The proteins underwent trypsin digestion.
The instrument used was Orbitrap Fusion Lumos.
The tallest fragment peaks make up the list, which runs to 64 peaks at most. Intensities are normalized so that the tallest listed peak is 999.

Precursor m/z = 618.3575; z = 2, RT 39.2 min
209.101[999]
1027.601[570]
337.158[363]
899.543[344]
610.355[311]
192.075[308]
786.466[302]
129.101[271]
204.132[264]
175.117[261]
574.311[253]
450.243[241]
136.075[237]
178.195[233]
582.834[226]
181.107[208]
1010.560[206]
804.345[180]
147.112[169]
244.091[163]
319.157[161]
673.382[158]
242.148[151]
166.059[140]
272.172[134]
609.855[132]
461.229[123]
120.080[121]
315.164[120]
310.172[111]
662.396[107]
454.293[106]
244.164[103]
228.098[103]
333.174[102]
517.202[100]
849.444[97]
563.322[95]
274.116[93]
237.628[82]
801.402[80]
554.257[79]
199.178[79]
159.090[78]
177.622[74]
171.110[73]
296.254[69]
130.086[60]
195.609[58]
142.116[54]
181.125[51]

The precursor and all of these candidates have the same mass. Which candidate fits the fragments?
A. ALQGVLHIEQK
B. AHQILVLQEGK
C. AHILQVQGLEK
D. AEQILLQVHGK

(B)
Ion matches (b and y): 2 for A, 15 for B, 8 for C and 4 for D.

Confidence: 0.99
Peak assignments: {"b2": 209.101, "y9": 1027.601, "b3": 337.158, "y8": 899.543, "y7": 786.466, "y1-H2O": 129.101, "y2": 204.132, "y5": 574.311, "b4": 450.243, "y10++": 582.834, "a2": 181.107, "y1": 147.112, "y6": 673.382, "int(QI)": 242.148, "y4": 461.229, "y3-H2O": 315.164, "b6": 662.396, "y3": 333.174, "b5": 563.322, "y1-NH3": 130.086}